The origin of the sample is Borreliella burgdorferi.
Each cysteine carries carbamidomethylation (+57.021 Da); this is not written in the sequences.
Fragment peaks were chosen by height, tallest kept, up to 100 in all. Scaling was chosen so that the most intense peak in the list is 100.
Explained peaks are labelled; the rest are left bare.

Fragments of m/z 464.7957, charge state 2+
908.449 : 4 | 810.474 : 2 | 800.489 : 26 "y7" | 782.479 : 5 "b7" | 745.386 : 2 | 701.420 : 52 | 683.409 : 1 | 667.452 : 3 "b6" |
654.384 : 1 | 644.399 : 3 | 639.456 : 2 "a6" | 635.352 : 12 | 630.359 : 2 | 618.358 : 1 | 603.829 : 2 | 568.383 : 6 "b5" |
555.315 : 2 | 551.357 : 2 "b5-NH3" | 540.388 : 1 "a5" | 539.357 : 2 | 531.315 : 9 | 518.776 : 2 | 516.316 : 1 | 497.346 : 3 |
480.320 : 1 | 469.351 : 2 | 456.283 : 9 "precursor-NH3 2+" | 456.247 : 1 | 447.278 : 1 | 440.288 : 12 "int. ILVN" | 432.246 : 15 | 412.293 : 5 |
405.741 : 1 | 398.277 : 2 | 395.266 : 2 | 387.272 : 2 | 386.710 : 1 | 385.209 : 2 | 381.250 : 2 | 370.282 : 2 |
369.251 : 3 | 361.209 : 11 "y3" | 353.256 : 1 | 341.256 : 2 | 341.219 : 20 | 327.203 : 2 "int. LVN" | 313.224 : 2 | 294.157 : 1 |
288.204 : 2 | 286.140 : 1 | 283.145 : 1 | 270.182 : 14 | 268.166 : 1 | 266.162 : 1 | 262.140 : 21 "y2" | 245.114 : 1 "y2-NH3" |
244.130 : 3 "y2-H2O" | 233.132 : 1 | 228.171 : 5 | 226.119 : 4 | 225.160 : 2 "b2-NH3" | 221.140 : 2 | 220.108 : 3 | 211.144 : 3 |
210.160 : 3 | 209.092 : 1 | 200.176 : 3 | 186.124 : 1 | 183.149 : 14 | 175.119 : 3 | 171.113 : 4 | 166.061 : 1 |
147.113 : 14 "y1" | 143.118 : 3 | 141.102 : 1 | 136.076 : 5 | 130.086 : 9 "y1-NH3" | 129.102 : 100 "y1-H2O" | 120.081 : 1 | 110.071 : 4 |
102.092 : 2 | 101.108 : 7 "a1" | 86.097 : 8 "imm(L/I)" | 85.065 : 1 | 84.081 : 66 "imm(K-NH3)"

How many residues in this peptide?
Length: 8 residues.

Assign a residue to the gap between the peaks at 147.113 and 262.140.
Gap of 115.027 observed, consistent with residue mass 115.027 for asparagine (N) with deamidation.

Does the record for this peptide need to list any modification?
Yes. To be listed: deamidation on N7.

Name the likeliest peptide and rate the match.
{"KILVNVN[+0.9840]K": "99%"}

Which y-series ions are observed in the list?
y1, y2, y3 and y7.

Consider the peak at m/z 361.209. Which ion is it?
m/z: 361.209 | Ion: y3 | Description: the last 3 residues (VNK), charge 1+

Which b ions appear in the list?
b5, b6 and b7.